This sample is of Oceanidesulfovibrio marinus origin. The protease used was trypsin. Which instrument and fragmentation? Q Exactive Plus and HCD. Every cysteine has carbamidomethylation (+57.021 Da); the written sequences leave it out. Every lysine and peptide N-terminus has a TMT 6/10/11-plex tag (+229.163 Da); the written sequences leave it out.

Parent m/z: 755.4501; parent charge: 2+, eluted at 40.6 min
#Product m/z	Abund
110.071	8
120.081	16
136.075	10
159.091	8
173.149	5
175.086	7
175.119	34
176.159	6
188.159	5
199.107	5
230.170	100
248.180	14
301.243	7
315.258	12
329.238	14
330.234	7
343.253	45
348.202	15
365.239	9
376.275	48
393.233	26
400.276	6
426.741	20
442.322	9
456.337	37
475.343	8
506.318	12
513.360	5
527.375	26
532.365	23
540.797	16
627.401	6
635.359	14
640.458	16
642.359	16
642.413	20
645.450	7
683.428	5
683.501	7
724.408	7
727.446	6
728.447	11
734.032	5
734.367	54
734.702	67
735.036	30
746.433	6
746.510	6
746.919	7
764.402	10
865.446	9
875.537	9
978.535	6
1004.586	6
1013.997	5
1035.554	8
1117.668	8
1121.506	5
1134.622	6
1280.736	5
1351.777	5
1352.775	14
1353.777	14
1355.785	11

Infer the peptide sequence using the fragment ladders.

The precursor at m/z 755.4501 with charge 2+ has a neutral mass of 1508.886 Da.

With water plus a proton (19.018) as the starting point, the y ladder from the C-terminus reads:
y1 376.275: +357.257 = K(+229.16)
y2 475.343: +99.068 = V
y3 532.365: +57.022 = G
y4 645.450: +113.085 = L/I
y6 875.537: +230.087 = a gap that could be E + T
y7 1004.586: +129.049 = E
y8 1117.668: +113.082 = L/I
Step from the last y ion to MH+: 392.22 = Y with the terminal +229.16

b-ion ladder, read starting at the N-terminus, from a single proton (1.007):
b1 393.233: +392.226 = Y with the terminal +229.16
b2 506.318: +113.085 = L/I
b3 635.359: +129.041 = E
b4 764.402: +129.043 = E
b5 865.446: +101.044 = T
b6 978.535: +113.089 = L/I
b7 1035.554: +57.019 = G
b8 1134.622: +99.068 = V
Step from the last b ion to MH+ less water: 357.26 = K(+229.16)

The peptide YLEETLGVK is the match, with a theoretical mass of 1508.886 Da. The mass differences alone cannot distinguish L from I.

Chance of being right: 99%
Identified fragments: [(136.08, "imm(Y)"), (230.17, "intact tag"), (365.24, "a1"), (376.28, "y1"), (393.23, "b1"), (475.34, "y2"), (506.32, "b2"), (532.37, "y3"), (635.36, "b3"), (645.45, "y4"), (764.40, "b4"), (865.45, "b5"), (875.54, "y6"), (978.54, "b6"), (1004.59, "y7"), (1035.55, "b7"), (1117.67, "y8"), (1134.62, "b8")]